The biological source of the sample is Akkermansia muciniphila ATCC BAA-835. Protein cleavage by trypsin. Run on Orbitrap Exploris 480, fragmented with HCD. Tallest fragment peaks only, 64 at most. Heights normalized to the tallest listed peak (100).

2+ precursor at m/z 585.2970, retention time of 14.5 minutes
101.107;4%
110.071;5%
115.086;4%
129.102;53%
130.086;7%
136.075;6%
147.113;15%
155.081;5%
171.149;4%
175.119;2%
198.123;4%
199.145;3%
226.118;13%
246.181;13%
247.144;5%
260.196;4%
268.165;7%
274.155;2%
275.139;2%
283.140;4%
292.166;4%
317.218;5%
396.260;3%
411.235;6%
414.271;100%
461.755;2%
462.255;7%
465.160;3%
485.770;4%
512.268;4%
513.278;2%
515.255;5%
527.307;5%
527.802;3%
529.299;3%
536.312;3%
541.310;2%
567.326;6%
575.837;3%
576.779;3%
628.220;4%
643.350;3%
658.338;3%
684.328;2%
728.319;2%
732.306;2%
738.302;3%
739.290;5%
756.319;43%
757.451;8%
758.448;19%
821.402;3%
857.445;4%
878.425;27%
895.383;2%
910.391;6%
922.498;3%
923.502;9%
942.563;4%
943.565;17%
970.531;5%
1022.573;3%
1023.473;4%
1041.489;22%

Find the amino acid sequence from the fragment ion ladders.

Precursor m/z 585.2970 at 2+ works out to 1168.579 Da neutral mass.

y ladder, read from the C-terminal end, beginning with water plus a proton (19.018):
y1 147.113: +128.095 = K
y2 260.196: +113.083 = L/I
y3 317.218: +57.022 = G
y4 414.271: +97.053 = P
y5 529.299: +115.028 = D
y6 658.338: +129.039 = E
y7 821.402: +163.064 = Y
y8 878.425: +57.023 = G
y9 1041.489: +163.064 = Y
From the last y ion to the whole peptide (MH+): 128.10 = K

b ladder, read from the N-terminal end, beginning with a proton (1.007):
b2 292.166: +291.159 = a gap that fits K + Y (order open)
b? 756.319: +464.153 = a gap (residues unknown)
b? 910.391: +154.072 = a gap that fits G + P (order open)
b? 1023.473: +113.082 = L/I
From the last b ion up to MH+ less water: 128.10 = K

The matched peptide reads KYGYEDPGLK and has a calculated mass of 1168.576 Da. These steps cannot tell L from I.

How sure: confident
Annotated peaks: a1 at 101.107; y1-H2O at 129.102; y1-NH3 at 130.086; immonium Y at 136.075; y1 at 147.113; PG internal at 155.081; y2 at 260.196; PGL internal at 268.165; b2-H2O at 274.155; b2-NH3 at 275.139; b2 at 292.166; y3 at 317.218; y4-H2O at 396.260; y4 at 414.271; GYED internal at 465.160; y5-NH3 at 512.268; y5 at 529.299; prec-NH3(2+) at 576.779; y6 at 658.338; a6 at 728.319; b6-H2O at 738.302; b6-NH3 at 739.290; b6 at 756.319; y7 at 821.402; y8 at 878.425; b8 at 910.391; b9 at 1023.473; y9 at 1041.489